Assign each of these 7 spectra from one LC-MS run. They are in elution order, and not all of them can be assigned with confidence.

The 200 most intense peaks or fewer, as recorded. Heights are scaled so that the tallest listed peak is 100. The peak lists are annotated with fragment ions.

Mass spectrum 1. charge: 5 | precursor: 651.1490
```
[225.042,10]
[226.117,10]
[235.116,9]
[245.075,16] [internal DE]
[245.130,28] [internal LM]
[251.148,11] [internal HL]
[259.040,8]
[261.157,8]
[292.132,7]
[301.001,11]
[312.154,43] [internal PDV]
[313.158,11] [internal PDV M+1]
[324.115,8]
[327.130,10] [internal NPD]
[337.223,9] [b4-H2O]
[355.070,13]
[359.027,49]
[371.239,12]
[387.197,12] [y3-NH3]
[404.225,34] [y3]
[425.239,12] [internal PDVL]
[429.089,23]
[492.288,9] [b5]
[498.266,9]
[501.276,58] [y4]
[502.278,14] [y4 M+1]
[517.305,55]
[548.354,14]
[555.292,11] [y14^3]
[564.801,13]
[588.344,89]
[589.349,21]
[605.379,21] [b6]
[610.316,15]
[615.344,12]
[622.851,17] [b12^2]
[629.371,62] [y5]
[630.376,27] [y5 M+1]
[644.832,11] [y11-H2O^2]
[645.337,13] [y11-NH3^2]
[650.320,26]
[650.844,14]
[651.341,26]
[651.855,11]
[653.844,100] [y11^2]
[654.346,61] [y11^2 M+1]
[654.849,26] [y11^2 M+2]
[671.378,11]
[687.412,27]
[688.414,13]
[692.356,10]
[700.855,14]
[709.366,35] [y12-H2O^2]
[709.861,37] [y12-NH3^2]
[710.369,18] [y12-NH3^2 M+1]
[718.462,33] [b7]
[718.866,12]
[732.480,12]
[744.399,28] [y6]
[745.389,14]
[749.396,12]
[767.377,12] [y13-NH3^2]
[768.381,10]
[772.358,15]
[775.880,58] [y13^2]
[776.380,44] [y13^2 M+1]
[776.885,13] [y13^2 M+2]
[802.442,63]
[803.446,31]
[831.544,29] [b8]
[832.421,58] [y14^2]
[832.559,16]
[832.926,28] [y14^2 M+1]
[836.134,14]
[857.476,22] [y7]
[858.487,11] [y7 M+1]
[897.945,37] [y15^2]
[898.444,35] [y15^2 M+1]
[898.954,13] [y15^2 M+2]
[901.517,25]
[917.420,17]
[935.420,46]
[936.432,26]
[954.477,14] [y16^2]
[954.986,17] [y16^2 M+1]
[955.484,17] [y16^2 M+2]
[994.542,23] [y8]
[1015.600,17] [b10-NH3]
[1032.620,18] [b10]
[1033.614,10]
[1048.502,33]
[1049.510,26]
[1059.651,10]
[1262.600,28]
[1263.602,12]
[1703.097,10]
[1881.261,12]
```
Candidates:
1. VALAHLLLSNPDVLMLDEPTNHLDKPTQR as its M+1 isotope	0.99
Bonds covered: 17 of 28; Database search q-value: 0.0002; Neutral mass: 3250.709 Da (M+1 peak)

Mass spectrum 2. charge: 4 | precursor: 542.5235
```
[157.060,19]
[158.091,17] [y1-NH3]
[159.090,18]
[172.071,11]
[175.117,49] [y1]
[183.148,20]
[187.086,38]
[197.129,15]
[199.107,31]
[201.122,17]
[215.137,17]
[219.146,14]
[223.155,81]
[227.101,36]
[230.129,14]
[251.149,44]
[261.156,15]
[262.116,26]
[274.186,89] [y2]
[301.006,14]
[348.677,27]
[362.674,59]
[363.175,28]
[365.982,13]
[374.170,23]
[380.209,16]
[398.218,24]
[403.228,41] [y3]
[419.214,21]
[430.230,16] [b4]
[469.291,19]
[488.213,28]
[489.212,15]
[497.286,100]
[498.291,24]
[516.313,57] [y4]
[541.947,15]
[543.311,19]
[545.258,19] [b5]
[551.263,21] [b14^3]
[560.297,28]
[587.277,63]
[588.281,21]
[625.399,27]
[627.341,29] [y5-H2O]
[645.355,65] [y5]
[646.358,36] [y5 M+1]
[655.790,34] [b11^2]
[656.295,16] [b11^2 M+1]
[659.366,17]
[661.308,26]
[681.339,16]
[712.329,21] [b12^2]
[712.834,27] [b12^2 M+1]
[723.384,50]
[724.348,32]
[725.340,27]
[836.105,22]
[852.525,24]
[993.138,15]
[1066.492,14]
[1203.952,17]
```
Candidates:
1. SDKVDDKELLELVELEVR, carrying a calcium ion in place of two protons (+37.947 Da) at an undetermined site	0.90
Neutral mass: 2166.065 Da

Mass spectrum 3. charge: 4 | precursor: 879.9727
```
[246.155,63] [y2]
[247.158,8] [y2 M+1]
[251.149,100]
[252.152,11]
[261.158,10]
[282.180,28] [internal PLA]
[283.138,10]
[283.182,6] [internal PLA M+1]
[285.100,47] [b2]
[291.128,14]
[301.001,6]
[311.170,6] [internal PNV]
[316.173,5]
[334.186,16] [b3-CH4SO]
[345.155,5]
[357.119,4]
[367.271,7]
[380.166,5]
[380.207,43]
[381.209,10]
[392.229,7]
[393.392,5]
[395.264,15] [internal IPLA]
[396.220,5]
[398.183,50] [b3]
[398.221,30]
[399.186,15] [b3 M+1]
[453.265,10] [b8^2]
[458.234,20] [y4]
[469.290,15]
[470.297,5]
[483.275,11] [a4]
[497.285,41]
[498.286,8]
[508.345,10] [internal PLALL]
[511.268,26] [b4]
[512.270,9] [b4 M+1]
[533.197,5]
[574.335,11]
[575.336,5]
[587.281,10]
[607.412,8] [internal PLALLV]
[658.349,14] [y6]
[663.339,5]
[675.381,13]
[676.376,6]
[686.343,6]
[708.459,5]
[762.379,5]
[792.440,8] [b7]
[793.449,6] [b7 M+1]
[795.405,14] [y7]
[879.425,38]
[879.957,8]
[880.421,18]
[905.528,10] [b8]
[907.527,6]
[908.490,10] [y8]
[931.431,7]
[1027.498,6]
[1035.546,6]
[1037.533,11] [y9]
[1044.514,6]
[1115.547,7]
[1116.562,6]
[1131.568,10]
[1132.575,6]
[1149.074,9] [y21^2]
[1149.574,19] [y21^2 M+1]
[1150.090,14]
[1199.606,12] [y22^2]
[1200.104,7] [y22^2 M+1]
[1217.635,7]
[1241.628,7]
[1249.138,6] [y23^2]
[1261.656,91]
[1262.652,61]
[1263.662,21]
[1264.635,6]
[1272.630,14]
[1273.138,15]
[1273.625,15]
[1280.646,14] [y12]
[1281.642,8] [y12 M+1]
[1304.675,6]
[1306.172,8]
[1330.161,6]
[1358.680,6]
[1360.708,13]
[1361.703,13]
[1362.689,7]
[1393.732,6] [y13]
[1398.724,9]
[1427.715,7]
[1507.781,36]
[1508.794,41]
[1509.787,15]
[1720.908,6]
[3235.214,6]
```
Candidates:
1. M(ox)HLIPLALLVTPNVHEAQQLSGVEIHSLPDAR as its M+2 isotope	0.95
Bonds covered: 16 of 31; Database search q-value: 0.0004; Neutral mass: 3515.862 Da (M+2 peak)

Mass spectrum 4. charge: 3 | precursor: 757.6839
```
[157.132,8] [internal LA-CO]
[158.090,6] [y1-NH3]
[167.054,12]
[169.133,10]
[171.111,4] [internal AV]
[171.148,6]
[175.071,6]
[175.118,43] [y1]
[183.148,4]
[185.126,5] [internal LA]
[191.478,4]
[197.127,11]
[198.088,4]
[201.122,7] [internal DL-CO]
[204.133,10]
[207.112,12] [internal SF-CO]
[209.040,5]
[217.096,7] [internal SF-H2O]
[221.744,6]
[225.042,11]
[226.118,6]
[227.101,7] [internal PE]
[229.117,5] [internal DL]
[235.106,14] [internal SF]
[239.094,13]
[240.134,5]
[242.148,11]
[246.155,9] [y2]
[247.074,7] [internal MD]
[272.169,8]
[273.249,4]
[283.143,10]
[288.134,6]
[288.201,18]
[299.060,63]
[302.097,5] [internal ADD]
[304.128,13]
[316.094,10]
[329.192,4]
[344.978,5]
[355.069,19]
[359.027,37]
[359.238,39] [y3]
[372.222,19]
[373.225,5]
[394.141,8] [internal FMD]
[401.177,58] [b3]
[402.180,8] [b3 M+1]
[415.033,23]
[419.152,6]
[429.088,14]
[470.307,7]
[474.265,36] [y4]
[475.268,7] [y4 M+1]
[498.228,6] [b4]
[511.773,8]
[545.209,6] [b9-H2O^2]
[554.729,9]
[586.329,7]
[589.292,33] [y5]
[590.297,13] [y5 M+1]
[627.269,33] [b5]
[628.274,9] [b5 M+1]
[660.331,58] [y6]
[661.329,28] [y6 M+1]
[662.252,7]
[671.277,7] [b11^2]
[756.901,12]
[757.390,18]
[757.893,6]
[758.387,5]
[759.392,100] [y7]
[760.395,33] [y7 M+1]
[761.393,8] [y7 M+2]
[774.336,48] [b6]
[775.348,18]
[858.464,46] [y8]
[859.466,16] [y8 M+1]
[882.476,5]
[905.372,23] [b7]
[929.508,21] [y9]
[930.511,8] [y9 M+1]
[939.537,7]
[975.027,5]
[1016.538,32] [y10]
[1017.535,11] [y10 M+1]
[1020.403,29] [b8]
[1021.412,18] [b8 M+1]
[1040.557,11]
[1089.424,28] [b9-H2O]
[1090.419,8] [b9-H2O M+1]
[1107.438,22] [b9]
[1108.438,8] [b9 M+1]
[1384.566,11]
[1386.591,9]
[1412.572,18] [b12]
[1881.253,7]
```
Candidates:
1. REDPEFMDSFSAVVADDLAR as its M+1 isotope	0.99
Bonds covered: 17 of 19; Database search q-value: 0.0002; Neutral mass: 2270.030 Da (M+1 peak)

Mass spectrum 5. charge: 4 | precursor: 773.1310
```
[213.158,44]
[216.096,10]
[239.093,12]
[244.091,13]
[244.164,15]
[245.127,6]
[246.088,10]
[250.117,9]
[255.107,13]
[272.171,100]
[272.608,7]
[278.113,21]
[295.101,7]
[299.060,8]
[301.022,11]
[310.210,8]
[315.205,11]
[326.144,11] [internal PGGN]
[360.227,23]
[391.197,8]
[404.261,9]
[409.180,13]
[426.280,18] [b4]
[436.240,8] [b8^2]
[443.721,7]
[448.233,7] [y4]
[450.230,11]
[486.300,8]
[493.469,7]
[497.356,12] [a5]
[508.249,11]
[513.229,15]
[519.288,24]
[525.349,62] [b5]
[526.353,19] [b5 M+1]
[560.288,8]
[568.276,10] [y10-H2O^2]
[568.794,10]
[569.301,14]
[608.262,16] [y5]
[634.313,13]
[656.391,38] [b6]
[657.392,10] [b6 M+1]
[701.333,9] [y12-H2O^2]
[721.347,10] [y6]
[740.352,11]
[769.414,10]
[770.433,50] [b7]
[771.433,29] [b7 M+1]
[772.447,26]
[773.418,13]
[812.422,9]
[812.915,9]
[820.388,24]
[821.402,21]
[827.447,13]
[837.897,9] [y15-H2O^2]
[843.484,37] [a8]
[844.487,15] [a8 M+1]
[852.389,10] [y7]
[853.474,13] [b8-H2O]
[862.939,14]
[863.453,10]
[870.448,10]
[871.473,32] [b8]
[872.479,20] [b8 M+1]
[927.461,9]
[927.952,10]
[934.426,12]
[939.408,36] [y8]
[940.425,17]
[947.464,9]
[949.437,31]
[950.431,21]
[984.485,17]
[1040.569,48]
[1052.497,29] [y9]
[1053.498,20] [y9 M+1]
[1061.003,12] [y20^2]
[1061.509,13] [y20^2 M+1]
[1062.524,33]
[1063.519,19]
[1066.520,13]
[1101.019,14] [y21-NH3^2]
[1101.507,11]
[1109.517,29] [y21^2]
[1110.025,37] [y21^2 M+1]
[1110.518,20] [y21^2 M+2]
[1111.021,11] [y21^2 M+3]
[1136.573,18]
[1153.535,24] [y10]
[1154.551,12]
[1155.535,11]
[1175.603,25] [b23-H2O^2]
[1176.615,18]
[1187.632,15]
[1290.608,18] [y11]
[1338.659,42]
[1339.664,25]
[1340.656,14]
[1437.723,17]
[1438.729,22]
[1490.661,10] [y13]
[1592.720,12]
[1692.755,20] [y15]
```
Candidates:
1. RGIVVMNTPGGNTVTTAEHTLSMIC(cam)AMAR as its M+1 isotope	0.99
Bonds covered: 16 of 28; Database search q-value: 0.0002; Neutral mass: 3088.495 Da (M+1 peak)

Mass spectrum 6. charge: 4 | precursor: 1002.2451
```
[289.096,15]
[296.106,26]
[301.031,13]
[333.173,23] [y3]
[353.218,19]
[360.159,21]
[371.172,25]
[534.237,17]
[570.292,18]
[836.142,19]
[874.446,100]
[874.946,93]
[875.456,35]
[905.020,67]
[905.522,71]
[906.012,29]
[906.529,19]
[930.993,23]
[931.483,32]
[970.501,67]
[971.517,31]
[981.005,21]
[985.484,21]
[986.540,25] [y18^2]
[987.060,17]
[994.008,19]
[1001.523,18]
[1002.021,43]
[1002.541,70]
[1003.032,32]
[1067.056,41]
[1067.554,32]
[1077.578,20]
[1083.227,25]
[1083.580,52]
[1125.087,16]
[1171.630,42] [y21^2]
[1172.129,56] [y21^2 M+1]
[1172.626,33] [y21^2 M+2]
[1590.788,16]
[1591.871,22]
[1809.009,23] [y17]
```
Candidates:
1. LKDTQAGDTLC(cam)QESDPIC(cam)YPGLDLPRPVLSFAIDAK as its M+2 isotope	0.55
Neutral mass: 4004.951 Da (M+2 peak)

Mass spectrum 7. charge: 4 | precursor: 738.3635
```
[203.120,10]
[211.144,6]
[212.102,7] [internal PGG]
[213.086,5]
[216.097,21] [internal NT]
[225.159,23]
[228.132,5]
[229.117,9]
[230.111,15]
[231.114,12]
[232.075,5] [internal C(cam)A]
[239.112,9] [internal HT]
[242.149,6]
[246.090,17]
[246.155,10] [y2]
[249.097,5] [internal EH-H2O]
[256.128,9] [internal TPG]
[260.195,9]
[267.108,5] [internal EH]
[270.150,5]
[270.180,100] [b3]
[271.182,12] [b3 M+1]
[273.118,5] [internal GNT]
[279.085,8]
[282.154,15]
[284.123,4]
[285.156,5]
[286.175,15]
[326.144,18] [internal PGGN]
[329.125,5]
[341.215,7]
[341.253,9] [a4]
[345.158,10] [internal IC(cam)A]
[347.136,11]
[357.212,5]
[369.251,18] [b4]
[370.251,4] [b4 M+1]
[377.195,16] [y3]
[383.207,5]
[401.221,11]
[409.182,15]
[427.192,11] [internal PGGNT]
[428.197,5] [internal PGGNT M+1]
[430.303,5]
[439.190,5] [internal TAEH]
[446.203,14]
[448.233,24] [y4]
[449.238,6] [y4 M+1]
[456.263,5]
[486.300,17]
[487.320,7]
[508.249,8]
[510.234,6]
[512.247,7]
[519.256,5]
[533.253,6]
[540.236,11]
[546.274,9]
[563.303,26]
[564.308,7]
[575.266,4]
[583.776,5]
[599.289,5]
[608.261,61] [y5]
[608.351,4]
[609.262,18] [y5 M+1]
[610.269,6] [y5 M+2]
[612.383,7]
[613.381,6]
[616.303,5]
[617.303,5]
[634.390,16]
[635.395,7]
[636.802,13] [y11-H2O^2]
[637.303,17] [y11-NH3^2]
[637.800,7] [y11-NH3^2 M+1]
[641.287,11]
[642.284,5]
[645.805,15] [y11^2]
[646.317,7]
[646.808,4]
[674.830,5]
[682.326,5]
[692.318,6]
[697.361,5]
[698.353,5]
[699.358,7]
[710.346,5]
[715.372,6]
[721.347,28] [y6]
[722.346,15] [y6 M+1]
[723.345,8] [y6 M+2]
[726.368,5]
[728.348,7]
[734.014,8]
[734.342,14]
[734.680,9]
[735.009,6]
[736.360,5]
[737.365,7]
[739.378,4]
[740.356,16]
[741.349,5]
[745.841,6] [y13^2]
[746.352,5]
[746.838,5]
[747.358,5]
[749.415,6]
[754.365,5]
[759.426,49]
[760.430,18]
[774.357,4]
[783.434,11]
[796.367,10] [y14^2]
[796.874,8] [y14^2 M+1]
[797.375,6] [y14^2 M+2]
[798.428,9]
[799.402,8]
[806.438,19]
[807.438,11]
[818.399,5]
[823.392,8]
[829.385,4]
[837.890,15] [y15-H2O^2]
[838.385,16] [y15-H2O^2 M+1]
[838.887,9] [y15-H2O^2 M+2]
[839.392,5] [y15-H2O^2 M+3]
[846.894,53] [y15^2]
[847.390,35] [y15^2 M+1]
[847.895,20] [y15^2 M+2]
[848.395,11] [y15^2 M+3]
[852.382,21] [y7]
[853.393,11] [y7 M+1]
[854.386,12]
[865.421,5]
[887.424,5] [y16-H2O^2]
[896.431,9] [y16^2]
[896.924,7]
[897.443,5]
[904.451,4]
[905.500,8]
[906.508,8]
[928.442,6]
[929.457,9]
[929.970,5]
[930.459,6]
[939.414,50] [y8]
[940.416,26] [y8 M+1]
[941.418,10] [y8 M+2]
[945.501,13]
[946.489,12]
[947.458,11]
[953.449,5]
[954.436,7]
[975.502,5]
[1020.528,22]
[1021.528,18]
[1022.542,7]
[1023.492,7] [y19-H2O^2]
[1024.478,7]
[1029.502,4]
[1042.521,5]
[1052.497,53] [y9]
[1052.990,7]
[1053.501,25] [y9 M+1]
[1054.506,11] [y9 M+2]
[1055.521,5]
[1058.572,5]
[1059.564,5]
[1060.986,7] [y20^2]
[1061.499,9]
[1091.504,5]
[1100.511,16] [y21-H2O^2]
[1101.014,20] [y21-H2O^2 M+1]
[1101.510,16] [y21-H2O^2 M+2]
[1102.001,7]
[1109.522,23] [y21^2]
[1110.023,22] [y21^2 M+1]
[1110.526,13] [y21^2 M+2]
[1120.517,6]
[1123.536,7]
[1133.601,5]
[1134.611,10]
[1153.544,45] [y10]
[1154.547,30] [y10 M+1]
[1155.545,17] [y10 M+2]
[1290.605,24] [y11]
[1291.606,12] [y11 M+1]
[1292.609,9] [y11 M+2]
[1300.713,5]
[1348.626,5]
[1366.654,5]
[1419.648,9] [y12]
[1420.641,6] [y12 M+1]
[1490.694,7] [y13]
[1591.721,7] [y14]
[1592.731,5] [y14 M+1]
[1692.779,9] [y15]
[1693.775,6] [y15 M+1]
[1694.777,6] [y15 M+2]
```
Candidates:
1. GIVVM(ox)NTPGGNTVTTAEHTLSMIC(cam)AMAR as its M+2 isotope	0.75
2. GIVVM(ox)N(deam)TPGGNTVTTAEHTLSMIC(cam)AMAR as its M+1 isotope	0.05
3. GIVVMNTP(ox)GGNTVTTAEHTLSMIC(cam)AMAR as its M+2 isotope	0.05
Neutral mass: 2949.425 Da (M+2 peak)

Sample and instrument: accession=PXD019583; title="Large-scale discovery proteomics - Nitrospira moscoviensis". The sample was obtained from Nitrospira moscoviensis. Conditions of this sample: run type: fraction series; strain: M-1; genome: NZ_CP011801.1; material: cells; medium: NOB mineral salts medium with nitrite; setting: membrane bioreactor, steady state; extract: soluble protein fraction, high pH reversed-phase fractionated; fraction: high pH fraction 8. Peptides were generated by digestion with trypsin. Instrument used: Q Exactive.